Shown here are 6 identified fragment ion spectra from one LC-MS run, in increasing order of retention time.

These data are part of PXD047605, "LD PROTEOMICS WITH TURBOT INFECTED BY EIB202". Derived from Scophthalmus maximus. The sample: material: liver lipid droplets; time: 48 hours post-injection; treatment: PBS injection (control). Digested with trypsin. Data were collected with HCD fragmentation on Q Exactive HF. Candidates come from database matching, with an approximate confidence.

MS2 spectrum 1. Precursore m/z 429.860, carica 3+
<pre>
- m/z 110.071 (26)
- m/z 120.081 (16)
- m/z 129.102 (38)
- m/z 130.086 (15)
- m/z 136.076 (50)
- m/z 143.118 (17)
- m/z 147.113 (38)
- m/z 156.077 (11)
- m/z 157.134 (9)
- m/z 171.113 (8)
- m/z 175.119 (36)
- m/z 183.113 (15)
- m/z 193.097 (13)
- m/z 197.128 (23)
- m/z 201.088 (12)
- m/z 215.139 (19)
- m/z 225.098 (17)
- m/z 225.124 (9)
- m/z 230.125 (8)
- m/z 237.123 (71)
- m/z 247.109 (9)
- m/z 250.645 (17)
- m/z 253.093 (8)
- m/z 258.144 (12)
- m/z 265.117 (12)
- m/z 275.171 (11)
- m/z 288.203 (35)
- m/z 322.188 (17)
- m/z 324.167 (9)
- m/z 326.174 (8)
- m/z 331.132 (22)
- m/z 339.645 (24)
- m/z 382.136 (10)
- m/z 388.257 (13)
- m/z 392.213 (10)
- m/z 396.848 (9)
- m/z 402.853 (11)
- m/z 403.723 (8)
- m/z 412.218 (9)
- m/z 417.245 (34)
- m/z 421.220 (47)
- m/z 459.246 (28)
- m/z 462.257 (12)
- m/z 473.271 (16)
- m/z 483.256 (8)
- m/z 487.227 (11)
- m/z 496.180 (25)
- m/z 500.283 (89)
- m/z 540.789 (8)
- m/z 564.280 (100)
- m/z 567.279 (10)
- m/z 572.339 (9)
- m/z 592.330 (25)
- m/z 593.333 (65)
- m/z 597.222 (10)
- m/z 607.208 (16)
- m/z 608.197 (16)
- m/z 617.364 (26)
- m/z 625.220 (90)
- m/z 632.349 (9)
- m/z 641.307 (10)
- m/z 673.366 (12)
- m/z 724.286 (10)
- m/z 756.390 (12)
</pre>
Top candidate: N[Deamidated]HENEVM[Oxidation]ELR
Estimated probability: 98%
Ion assignments: 175.119 (y1) | 288.203 (y2) | 417.245 (y3) | 564.280 (y4) | 253.093 (b2) | 382.136 (b3) | 496.180 (b4) | 625.220 (b5) | 724.286 (b6) | 500.283 (y4-CH4SO) | 607.208 (b5-H2O) | 608.197 (b5-NH3) | 225.098 (a2) | 597.222 (a5) | 110.071 (imm(H))

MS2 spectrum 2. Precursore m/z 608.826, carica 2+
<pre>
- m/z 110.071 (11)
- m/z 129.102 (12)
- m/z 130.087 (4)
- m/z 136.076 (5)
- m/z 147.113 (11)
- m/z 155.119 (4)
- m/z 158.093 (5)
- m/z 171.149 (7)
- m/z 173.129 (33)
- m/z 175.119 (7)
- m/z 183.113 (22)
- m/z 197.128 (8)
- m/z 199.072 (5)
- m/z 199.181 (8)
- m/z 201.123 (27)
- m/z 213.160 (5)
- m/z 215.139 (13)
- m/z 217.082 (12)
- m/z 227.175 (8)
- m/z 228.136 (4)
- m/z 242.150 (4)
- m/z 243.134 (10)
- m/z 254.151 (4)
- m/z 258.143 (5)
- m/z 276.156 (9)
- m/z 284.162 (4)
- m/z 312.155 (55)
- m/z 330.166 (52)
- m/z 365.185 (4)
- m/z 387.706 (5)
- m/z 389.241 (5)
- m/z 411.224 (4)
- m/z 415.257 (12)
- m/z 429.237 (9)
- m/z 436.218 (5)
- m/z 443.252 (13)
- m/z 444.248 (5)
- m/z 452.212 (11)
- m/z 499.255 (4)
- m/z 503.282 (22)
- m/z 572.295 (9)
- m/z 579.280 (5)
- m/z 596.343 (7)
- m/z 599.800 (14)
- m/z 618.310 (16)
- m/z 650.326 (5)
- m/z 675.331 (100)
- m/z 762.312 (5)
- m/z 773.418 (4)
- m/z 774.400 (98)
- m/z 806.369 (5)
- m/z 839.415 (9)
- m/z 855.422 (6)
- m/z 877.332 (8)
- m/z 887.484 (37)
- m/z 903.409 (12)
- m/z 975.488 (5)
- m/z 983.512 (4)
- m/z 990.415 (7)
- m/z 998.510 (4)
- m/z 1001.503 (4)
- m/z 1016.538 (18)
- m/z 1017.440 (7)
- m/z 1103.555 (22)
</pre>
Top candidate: LSEIVGN[Deamidated]NIEK
Estimated probability: 95%
Ion assignments: 147.113 (y1) | 276.156 (y2) | 389.241 (y3) | 503.282 (y4) | 618.310 (y5) | 675.331 (y6) | 774.400 (y7) | 387.706 (y7^2) | 887.484 (y8) | 444.248 (y8^2) | 1103.555 (y10) | 201.123 (b2) | 330.166 (b3) | 443.252 (b4) | 129.102 (y1-H2O) | 130.087 (y1-NH3) | 258.143 (y2-H2O) | 998.510 (y9-H2O) | 183.113 (b2-H2O) | 312.155 (b3-H2O) | 173.129 (a2) | 415.257 (a4) | 199.072 (internal-SE-H2O) | 213.160 (internal-IV) | 215.139 (internal-EI-CO) | 217.082 (internal-SE) | 228.136 (internal-NI) | 243.134 (internal-EI) | 429.237 (internal-SEIV)

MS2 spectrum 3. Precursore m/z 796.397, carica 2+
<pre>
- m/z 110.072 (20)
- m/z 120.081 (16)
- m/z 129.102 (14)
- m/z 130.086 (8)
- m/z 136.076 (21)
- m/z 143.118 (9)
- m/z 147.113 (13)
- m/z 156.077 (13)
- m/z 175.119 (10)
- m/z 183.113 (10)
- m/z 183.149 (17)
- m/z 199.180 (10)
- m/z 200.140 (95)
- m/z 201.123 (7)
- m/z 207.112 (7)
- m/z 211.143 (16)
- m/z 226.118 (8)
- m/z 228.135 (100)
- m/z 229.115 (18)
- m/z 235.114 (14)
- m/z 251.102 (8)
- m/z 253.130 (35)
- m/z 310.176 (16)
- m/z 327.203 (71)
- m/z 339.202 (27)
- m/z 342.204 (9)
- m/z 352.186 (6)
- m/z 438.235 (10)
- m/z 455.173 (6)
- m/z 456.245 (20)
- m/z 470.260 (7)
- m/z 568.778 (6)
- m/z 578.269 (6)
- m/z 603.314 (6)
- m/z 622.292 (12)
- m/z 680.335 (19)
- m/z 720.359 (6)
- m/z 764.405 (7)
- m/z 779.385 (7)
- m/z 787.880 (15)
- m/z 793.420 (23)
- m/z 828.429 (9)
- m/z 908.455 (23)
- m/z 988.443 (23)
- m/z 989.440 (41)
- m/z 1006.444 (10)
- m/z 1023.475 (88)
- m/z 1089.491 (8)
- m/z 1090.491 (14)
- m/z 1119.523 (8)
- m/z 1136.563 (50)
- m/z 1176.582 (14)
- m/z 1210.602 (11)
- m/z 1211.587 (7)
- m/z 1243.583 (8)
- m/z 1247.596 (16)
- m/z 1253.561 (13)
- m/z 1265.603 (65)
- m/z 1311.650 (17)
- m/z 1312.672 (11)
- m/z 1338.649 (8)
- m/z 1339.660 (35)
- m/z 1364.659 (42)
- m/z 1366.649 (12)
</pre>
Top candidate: NLVELN[Deamidated]DINQQYK
Estimated probability: 90%
Ion assignments: 147.113 (y1) | 310.176 (y2) | 438.235 (y3) | 680.335 (y5) | 793.420 (y6) | 908.455 (y7) | 1023.475 (y8) | 1136.563 (y9) | 568.778 (y9^2) | 1265.603 (y10) | 1364.659 (y11) | 228.135 (b2) | 327.203 (b3) | 456.245 (b4) | 129.102 (y1-H2O) | 130.086 (y1-NH3) | 1006.444 (y8-NH3) | 1119.523 (y9-NH3) | 1247.596 (y10-H2O) | 200.140 (a2) | 787.880 (precursor-NH3^2) | 342.204 (internal-LVE) | 136.076 (imm(Y))

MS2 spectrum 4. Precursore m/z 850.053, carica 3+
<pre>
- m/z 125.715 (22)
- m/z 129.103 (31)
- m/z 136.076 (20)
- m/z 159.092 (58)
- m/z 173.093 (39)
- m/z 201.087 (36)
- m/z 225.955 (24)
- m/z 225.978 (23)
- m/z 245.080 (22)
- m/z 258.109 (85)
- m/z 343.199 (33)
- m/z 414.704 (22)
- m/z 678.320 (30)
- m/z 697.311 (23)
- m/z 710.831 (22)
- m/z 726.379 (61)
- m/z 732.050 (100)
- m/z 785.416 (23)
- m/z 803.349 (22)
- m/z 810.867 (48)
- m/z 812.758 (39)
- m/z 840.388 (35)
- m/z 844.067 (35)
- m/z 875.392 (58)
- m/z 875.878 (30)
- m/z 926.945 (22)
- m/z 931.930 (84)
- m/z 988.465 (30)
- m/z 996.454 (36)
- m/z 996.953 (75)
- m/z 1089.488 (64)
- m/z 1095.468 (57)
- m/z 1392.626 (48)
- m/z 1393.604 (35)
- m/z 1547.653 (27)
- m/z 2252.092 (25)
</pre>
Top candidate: AEGLWEIENNPTVTHEDYESSK
Estimated probability: 90%
Ion assignments: 1095.468 (y9) | 1392.626 (y12) | 810.867 (y14^2) | 875.392 (y15^2) | 931.930 (y16^2) | 996.454 (y17^2) | 1089.488 (y18^2) | 201.087 (b2) | 258.109 (b3) | 129.103 (y1-H2O) | 173.093 (a2) | 844.067 (precursor-H2O^3) | 245.080 (internal-ED) | 136.076 (imm(Y)) | 159.092 (imm(W)) | 996.953 (y17^2 isotope)

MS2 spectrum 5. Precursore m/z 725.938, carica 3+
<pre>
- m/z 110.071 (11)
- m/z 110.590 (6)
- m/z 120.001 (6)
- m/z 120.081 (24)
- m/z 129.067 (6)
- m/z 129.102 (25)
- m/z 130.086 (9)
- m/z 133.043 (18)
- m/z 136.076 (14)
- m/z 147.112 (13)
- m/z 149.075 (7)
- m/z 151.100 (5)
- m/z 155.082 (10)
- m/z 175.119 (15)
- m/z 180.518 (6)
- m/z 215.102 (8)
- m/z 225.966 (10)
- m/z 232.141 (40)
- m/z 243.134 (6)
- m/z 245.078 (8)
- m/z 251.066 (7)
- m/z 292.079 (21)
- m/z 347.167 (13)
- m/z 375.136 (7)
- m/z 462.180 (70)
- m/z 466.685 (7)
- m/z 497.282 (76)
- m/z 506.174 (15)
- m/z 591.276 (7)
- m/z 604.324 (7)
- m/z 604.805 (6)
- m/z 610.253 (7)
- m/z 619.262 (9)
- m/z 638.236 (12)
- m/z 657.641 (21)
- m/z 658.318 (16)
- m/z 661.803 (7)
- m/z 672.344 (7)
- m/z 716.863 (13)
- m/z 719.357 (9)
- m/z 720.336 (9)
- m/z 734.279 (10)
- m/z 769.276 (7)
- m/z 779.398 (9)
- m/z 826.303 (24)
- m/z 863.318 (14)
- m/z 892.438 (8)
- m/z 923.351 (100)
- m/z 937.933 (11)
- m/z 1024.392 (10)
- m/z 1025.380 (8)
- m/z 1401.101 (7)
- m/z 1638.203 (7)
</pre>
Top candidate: MC[Carbamidomethyl]VDIDEC[Carbamidomethyl]ETPGMC[Carbamidomethyl]MN[Deamidated]GR
Estimated probability: 99%
Ion assignments: 175.119 (y1) | 232.141 (y2) | 347.167 (y3) | 638.236 (y5) | 769.276 (y6) | 826.303 (y7) | 923.351 (y8) | 462.180 (y8^2) | 1024.392 (y9) | 292.079 (b2) | 506.174 (b4) | 619.262 (b5) | 734.279 (b6) | 863.318 (b7) | 155.082 (internal-PG) | 215.102 (internal-VD) | 245.078 (internal-DE) | 375.136 (internal-C[Carbamidomethyl]VD) | 133.043 (imm(C(cam)))

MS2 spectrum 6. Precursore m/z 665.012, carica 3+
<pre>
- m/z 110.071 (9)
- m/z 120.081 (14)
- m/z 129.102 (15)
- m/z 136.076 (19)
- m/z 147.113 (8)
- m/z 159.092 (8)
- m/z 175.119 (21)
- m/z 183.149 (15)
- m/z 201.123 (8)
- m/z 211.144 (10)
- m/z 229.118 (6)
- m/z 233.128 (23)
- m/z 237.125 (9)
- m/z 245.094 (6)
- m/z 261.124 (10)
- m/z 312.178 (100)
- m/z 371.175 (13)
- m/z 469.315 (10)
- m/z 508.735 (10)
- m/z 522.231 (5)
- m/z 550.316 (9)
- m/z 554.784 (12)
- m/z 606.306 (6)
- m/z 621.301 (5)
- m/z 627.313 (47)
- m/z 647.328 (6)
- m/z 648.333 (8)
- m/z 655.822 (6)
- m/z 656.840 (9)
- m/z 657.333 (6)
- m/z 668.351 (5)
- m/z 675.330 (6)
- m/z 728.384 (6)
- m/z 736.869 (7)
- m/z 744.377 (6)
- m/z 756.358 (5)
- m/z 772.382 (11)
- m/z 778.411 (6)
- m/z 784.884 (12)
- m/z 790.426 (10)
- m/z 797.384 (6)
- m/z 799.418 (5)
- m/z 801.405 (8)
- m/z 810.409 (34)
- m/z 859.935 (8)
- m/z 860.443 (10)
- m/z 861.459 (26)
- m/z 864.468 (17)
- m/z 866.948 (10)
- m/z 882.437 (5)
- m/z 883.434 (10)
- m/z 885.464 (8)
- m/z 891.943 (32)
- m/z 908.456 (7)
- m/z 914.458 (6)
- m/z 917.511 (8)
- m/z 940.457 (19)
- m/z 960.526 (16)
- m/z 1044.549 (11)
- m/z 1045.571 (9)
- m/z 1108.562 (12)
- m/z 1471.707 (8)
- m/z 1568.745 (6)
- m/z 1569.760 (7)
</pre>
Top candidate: IPYFNIHPM[Oxidation]PVQLN[Deamidated]HR
Estimated probability: 98%
Ion assignments: 175.119 (y1) | 312.178 (y2) | 668.351 (y5) | 864.468 (y7) | 1108.562 (y9) | 554.784 (y9^2) | 736.869 (y12^2) | 810.409 (y13^2) | 891.943 (y14^2) | 940.457 (y15^2) | 627.313 (y15^3) | 211.144 (b2) | 885.464 (b7) | 778.411 (y13-CH4SO^2) | 883.434 (y14-NH3^2) | 183.149 (a2) | 201.123 (internal-LN[Deamidated]-CO) | 229.118 (internal-LN[Deamidated]) | 233.128 (internal-PY-CO) | 245.094 (internal-PM[Oxidation]) | 261.124 (internal-PY) | 772.382 (internal-PYFNIH) | 110.071 (imm(H)) | 120.081 (imm(F)) | 136.076 (imm(Y))